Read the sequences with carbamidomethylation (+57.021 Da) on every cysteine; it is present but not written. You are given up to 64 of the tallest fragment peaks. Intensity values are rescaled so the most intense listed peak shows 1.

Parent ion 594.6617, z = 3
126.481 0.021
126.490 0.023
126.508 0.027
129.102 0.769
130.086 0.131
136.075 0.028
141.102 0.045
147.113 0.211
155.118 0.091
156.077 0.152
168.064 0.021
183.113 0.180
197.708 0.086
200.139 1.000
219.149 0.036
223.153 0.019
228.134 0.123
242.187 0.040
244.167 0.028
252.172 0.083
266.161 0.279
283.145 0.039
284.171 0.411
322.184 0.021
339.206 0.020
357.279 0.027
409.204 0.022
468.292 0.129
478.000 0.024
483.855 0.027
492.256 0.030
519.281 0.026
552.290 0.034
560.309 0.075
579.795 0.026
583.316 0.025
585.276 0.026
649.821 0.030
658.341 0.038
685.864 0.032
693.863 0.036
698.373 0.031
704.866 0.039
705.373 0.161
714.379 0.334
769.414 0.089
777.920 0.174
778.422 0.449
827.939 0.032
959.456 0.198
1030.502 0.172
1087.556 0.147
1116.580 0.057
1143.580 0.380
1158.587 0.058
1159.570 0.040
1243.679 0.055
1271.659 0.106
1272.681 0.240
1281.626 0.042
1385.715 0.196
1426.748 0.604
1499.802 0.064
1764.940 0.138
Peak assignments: 147.113 -> y1, 284.171 -> y2, 468.292 -> y4, 583.316 -> y5, 1426.748 -> y13, 777.920 -> y14 2+, 228.134 -> b2, 1385.715 -> b13, 129.102 -> y1-H2O, 130.086 -> y1-NH3, 266.161 -> y2-H2O, 704.866 -> y13-H2O 2+, 705.373 -> y13-NH3 2+, 769.414 -> y14-NH3 2+, 339.206 -> b3-NH3, 200.139 -> a2, 322.184 -> internal-AIH
Candidates:
#1 NLKGVTIRDAMDAIHK (90%)
Modified residues: none
Molecular formula: C76H132N24O23S
Calculated monoisotopic mass: 1780.9618 Da
Mass error: +0.8 ppm
Intensity explained: 53%
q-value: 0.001
Organism: Sordaria macrospora
Neutral mass: 1780.963 Da
Order not fixed by the main ion series: N1-L2, G4-M11

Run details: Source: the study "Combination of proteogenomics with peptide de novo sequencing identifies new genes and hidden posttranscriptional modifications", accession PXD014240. Sample source (organism): Sordaria macrospora. Digestion enzyme: trypsin.